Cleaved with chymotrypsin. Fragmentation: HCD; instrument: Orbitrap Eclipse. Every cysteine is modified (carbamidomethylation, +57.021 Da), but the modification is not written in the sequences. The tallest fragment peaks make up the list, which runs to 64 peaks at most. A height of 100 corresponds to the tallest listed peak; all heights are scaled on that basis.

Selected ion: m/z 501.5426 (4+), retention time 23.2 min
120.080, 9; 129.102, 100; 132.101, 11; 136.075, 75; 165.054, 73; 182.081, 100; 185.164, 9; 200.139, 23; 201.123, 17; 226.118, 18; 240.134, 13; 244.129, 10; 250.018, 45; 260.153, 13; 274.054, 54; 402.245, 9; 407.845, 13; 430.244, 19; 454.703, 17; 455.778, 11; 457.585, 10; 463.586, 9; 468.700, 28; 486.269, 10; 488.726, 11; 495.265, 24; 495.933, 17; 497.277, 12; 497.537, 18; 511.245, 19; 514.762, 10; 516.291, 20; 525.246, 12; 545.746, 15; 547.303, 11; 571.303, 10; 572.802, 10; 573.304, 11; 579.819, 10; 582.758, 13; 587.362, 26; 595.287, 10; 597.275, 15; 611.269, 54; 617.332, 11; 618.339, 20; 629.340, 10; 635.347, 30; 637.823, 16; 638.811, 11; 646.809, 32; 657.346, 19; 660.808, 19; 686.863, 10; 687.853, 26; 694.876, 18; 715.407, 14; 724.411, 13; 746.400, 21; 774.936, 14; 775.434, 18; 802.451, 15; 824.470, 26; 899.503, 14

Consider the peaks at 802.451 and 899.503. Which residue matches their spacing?
Here the gap is 97.052, a match for proline (P) with its residue mass of 97.053.

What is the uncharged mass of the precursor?
2002.141 Da. Working: subtract the proton mass 1.00728 from the m/z, then multiply by 4.

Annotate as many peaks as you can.
y6 (587.362); y16^2 (824.470); b12^3 (430.244); b2-NH3 (226.118); y15^2 iso1 (775.434); y8 (802.451); y14-H2O^2 (715.407); y9 (899.503); y15^2 (774.936); y14^2 (724.411); p-NH3^4 (497.277); y1 (132.101); y11^2 (547.303); b8^2 (455.778); y4 (402.245)

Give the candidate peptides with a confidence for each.
KNIVTPRTPPPSQGKGRGL
Confidence: 99%

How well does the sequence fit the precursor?
Theoretical m/z 501.5432; mass error -1.1 ppm.

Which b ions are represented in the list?
b8 and b12.

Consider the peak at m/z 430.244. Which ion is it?
m/z 430.244 = b12^3; the first 12 residues (KNIVTPRTPPPS), charge 3+.